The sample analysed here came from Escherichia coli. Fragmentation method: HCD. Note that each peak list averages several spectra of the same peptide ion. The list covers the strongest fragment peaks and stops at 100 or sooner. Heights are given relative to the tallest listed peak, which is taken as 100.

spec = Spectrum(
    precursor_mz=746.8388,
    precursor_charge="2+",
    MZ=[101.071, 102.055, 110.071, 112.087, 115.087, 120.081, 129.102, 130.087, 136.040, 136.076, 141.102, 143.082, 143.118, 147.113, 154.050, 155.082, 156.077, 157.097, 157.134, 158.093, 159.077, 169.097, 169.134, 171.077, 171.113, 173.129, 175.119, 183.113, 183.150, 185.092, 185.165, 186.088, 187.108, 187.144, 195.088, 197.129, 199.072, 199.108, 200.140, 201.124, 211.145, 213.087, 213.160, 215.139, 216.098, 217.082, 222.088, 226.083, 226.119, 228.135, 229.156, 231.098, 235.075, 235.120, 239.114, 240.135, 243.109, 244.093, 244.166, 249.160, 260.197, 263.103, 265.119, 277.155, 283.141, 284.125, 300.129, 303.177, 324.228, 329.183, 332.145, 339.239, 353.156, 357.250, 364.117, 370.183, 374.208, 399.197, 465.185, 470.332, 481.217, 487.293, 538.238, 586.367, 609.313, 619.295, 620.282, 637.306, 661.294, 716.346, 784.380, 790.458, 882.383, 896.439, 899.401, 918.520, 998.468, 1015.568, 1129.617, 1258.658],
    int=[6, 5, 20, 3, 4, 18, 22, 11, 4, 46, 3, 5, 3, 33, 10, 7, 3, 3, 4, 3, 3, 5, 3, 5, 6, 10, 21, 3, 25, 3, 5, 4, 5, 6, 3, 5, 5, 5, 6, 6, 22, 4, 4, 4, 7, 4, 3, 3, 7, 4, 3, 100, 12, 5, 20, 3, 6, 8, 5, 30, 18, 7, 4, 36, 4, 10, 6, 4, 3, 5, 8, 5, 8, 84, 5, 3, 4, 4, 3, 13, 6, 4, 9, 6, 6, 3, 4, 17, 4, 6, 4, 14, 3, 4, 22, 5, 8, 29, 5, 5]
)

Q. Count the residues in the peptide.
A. 13 residues long.

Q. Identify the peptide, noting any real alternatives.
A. THNQGVFDVYTPD
Reliability: 0.99

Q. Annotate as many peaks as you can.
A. y2+ at 231.10, y3+ at 332.15, b2+ at 239.11, b3+ at 353.16, b4+ at 481.22, b5+ at 538.24, b6+ at 637.31, b7+ at 784.38, b8+ at 899.40, b9+ at 998.47, y2-H2O+ at 213.09, b6-H2O+ at 619.30, b6-NH3+ at 620.28, b8-NH3+ at 882.38, a6+ at 609.31, int NQG at 300.13, int NQGV at 399.20, imm(Q) at 101.07, imm(H) at 110.07, imm(F) at 120.08, imm(Y) at 136.08